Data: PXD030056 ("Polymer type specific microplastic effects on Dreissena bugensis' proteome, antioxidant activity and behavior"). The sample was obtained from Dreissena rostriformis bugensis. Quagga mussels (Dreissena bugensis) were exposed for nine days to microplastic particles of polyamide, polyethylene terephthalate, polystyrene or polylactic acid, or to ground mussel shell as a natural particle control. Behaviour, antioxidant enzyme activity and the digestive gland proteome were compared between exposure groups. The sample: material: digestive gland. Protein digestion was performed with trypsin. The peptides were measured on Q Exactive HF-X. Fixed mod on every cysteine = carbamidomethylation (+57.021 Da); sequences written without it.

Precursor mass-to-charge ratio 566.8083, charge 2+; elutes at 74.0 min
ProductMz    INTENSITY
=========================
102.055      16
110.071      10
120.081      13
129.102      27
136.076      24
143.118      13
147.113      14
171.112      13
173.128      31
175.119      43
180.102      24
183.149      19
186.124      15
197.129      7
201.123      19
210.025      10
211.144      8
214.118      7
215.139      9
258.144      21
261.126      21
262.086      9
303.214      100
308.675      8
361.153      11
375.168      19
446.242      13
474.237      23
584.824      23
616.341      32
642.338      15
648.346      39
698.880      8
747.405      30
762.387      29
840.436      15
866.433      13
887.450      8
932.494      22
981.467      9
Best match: SLGINPYVNR
How sure: confident
Modified residues: none
Calculated mass: 1131.6037 Da
Precursor mass error: -1.4 ppm
Matched intensity: 34%
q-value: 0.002
Protein: Calponin-homology (CH) domain-containing protein (DPMN_006175, A0A9D4RUM4)
Peptide ends: one end was not made by the enzyme
Order taken from the database: S1-L2, P6-N9
Labelled peaks: 136.076 imm. Y; 173.128 a2; 175.119 y1; 201.123 b2; 258.144 b3; 375.168 int NPY; 474.237 int NPYV; 648.346 y5; 762.387 y6; 932.494 y8